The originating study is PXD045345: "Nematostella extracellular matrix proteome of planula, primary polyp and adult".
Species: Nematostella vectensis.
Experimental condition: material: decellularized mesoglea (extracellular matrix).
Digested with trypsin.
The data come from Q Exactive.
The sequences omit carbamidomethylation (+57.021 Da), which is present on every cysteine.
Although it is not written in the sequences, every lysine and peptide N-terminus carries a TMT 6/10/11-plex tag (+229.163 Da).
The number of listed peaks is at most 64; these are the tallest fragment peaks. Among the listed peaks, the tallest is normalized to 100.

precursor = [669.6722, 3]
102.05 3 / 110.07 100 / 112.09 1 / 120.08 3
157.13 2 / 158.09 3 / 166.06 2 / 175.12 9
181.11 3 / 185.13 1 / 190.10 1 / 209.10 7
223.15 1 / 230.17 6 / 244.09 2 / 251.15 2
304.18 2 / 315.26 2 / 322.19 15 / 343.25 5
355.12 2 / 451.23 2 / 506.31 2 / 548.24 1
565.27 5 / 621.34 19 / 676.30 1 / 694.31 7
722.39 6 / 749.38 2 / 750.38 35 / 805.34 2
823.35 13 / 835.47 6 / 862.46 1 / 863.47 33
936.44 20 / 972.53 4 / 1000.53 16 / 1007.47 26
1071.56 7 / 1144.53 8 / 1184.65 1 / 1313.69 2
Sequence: IYDELHAIEENEFR, 0.99
Mods: only the fixed ones | Theoretical neutral mass: 2005.9948 Da | Precursor mass error: -0.0 ppm | Cleavages seen: 13 of 13 | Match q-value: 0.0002 | Protein match: Nardilysin (NEMVEDRAFT_v1g194611, A7SXQ6) | Measured neutral mass: 2005.995 Da | Order not fixed by the main ion series: none
Labelled peaks:
110.07: immonium H
750.38: b4
863.47: b5
1007.47: y8
936.44: y7
621.34: b3
1000.53: b6
322.19: y2
823.35: y6
175.12: y1
1144.53: y9
1071.56: b7
209.10: internal HA
694.31: y5
722.39: a4
835.47: a5
230.17: whole tag
343.25: b1
565.27: y4
972.53: a6
181.11: internal HA-CO
120.08: immonium F
102.05: immonium E
158.09: y1-NH3
506.31: b2
251.15: internal LH
315.26: a1
244.09: internal EN
805.34: y6-H2O
451.23: y3
157.13: internal AI-CO
304.18: y2-H2O
1313.69: b9
548.24: y4-NH3
223.15: internal LH-CO
1184.65: b8
185.13: internal AI
112.09: immonium R-NH3
676.30: y5-H2O